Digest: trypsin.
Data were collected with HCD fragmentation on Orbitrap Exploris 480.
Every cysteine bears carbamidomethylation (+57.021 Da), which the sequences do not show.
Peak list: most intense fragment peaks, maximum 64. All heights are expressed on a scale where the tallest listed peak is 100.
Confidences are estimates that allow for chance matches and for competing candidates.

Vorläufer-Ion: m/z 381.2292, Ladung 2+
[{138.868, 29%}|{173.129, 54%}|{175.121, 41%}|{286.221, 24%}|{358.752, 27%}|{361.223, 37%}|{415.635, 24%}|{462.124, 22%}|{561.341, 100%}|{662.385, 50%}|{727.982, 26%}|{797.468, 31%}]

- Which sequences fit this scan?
  1. VTSLVSR [very strong]

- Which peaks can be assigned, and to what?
  175.121  y1
361.223  y3
561.341  y5
662.385  y6
173.129  a2

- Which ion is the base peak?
  The identity of the m/z 561.341 peak is y5: the last 5 residues (SLVSR), charge 1+.